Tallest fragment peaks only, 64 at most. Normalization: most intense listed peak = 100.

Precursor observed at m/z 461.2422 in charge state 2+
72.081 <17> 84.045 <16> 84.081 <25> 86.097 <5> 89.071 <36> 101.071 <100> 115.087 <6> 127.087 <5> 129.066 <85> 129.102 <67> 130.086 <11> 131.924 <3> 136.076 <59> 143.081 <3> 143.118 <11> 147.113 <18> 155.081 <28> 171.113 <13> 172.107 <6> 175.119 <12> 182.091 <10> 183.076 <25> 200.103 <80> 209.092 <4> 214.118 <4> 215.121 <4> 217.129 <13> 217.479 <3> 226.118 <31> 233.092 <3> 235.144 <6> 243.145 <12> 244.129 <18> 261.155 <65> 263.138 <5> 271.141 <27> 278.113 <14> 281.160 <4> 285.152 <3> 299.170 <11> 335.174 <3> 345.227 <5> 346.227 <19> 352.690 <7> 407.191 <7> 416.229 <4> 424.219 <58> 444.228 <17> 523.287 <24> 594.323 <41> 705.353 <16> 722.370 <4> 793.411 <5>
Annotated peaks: 147.113 = y1, 261.155 = y2, 424.219 = y3, 523.287 = y4, 594.323 = y5, 129.066 = b2, 200.103 = b3, 129.102 = y1-18, 130.086 = y1-17, 243.145 = y2-18, 244.129 = y2-17, 407.191 = y3-17, 705.353 = y6-17, 182.091 = b3-18, 101.071 = a2, 172.107 = a3, 115.087 = internal AA-28, 143.081 = internal AA, 143.118 = internal AV-28, 171.113 = internal AV, 235.144 = internal VY-28, 263.138 = internal VY, 271.141 = internal AAQ, 278.113 = internal YN, 299.170 = internal QAV, 72.081 = imm V, 84.045 = imm Q-17, 84.081 = imm K-17, 136.076 = imm Y
Matches:
1) GAAQAVYNK (99%)
PTMs: none; Calculated monoisotopic mass: 920.4716 Da; Error: -1.9 ppm; Matched intensity: 77%; Bonds covered: 7 of 8; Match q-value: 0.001; Order not shown by the fragments: G1-A2

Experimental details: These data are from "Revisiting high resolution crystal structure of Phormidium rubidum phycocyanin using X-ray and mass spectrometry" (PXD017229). Origin (species): Phormidium rubidum A09DM. Acetone-precipitated pure phycocyanin, urea, TCEP reduction, iodoacetamide alkylation, Trypsin/Lys-C digestion; nano C18 reversed-phase LC, Q Exactive Plus data-dependent MS/MS with stepped collision energy. The sample: strain: A09DM; material: purified phycocyanin; extract: Trypsin/Lys-C digest. Enzymatic digestion was performed using trypsin.